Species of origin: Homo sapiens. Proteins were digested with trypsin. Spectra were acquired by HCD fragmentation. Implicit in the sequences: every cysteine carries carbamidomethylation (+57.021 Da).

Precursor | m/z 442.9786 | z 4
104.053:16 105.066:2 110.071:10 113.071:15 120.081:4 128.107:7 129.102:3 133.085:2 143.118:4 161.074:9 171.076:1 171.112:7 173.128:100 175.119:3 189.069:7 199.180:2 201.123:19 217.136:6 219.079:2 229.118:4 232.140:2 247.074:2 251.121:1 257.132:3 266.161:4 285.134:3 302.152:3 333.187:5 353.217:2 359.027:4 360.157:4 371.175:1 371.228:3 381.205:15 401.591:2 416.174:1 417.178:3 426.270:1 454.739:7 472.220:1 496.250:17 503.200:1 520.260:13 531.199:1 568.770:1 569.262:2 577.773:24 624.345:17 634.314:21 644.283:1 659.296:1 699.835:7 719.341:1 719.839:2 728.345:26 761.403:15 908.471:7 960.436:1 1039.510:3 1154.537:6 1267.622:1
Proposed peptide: SIIGMIDMFHKYTGR (99%)
PTMs: none; Formula: C79H125N21O21S2; Calculated monoisotopic mass: 1767.8800 Da; Mass error: +3.0 ppm; Bonds covered: 13 of 14; Protein match: Protein S100-A7A (S100A7A, Q86SG5); Organism: Homo sapiens
Assignments: 104.05 (Imm-M) | 110.07 (Imm-H) | 120.08 (Imm-F) | 143.12 (internal IG-28) | 161.07 (internal GM-28) | 171.11 (internal IG) | 173.13 (a2) | 175.12 (y1) | 189.07 (internal GM) | 201.12 (b2) | 219.08 (internal DM-28) | 229.12 (internal ID) | 232.14 (y2) | 247.07 (internal DM) | 266.16 (internal HK) | 285.13 (internal FH) | 302.15 (internal IGM) | 333.19 (y3) | 353.22 (b4-18) | 360.16 (internal MID) | 371.23 (b4) | 381.21 (y6(2+)) | 416.17 (internal MFH) | 417.18 (internal GMID) | 454.74 (y7(2+)) | 496.25 (y4) | 520.26 (y8(2+)) | 531.20 (internal DMFH) | 568.77 (y9-18(2+)) | 569.26 (y9-17(2+)) | 577.77 (y9(2+)) | 624.35 (y5) | 634.31 (y10(2+)) | 699.84 (y11(2+)) | 719.34 (y12-18(2+)) | 719.84 (y12-17(2+)) | 728.35 (y12(2+)) | 761.40 (y6) | 908.47 (y7) | 1039.51 (y8) | 1154.54 (y9) | 1267.62 (y10)